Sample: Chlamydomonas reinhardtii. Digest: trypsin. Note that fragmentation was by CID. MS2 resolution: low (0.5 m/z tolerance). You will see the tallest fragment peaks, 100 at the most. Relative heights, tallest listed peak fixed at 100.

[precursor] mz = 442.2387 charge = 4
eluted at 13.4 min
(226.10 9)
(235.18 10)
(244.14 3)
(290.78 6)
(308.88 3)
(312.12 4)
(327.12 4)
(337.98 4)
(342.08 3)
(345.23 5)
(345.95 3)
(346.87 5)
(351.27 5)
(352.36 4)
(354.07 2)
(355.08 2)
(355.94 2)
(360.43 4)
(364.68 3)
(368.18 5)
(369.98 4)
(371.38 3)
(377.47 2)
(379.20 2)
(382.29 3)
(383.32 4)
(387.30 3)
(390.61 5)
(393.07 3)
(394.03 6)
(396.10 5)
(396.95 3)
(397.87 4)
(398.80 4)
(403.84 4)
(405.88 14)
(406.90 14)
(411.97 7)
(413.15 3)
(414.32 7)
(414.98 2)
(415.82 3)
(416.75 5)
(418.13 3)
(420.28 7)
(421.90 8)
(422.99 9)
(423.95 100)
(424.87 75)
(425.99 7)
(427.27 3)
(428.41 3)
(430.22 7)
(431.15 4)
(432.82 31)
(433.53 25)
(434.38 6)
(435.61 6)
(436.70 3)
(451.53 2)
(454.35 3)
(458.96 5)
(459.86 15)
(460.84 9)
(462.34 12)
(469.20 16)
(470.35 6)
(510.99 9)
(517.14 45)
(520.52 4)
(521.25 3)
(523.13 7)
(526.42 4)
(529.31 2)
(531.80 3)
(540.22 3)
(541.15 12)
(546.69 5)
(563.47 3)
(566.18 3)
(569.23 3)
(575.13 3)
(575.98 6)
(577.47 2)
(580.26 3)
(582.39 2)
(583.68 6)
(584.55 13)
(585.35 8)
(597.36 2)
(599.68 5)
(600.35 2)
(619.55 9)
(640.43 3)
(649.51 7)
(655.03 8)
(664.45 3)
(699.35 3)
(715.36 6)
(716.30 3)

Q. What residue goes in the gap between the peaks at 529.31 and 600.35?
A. For a gap of 71.04, the match is alanine (A), with residue mass 71.04.

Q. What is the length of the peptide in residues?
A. The peptide has 16 residues.

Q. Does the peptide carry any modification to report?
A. Negative.

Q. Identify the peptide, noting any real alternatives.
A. AKEEAADKPVEEPKPK, 0.99

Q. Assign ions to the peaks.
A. 433.53: b12(3+), 469.20: y4, 235.18: y4(2+), 619.55: y11(2+), 226.10: y2-H2O, 655.03: y12(2+), 715.36: b7, 470.35: y4 iso1, 716.30: b7 iso1, 244.14: y2, 600.35: b6, 529.31: b5

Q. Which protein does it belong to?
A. RCC1-like domain-containing protein (CHLRE_12g498450v5, A8JGJ7), residues 15 to 30.

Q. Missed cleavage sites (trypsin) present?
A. Cleavage did not occur after K2; the total is 1.

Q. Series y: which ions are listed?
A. y2, y4, y11 and y12.